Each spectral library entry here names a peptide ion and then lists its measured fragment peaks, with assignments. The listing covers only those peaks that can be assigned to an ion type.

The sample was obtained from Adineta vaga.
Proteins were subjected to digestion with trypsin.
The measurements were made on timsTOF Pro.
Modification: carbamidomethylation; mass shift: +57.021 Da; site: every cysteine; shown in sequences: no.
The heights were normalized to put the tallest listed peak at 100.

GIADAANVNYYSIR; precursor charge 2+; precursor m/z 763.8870
357.178 ... 9% [b4], 538.299 ... 29% [y4], 701.362 ... 24% [y5], 712.363 ... 12% [b8], 755.367 ... 8% [precursor-17^2+], 815.406 ... 100% [y6]
914.476 ... 40% [y7], 1028.516 ... 76% [y8], 1082.528 ... 9% [y9-17], 1099.557 ... 56% [y9], 1170.594 ... 26% [y10], 1285.616 ... 22% [y11]
1356.657 ... 15% [y12]
Assignment confidence: very high

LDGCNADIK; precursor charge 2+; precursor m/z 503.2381
260.198 ... 8% [y2], 375.228 ... 7% [y3], 446.263 ... 9% [y4], 461.148 ... 5% [internal CNAD], 543.279 ... 3% [y5-17], 560.303 ... 16% [y5]
603.256 ... 5% [a6], 614.221 ... 7% [b6-17], 631.257 ... 6% [b6], 720.335 ... 9% [y6], 729.249 ... 4% [b7-17], 746.277 ... 5% [b7]
777.353 ... 75% [y7], 874.367 ... 17% [y8-18], 892.382 ... 100% [y8]
Assignment confidence: very high